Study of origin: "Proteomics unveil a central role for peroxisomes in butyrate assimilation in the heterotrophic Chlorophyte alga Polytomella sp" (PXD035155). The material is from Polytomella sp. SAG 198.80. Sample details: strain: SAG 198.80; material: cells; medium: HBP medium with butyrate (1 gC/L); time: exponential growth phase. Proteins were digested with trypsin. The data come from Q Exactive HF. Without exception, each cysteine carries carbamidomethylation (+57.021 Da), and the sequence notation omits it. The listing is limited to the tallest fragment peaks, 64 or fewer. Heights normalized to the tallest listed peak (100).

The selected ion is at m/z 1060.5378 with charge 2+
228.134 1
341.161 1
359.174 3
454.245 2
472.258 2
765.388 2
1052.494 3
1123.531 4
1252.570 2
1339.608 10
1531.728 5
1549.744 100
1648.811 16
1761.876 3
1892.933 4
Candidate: QVMIVPISEASAEYAQEVR - confident, 99%
Modifications: none
Formula: C92H150N24O31S
Monoisotopic mass: 2119.0620 Da
Precursor error: -0.4 ppm
Protein match: threonine--tRNA ligase (PPAR00522_LOCUS19218, A0A7S0VMW3)
Protein positions: 609-627
Observed mass: 2119.061 Da
Order not fixed by the main ion series: Q1-V2, P6-I7, S11-E13, Y14-R19
Peak labels:
- 1549.744: y14
- 1648.811: y15
- 1339.608: y12
- 1531.728: y14-18
- 1123.531: y10
- 1892.933: y17
- 1761.876: y16
- 359.174: b3
- 1052.494: y9
- 472.258: b4
- 1252.570: y11
- 765.388: y6
- 454.245: b4-18
- 228.134: b2
- 341.161: b3-18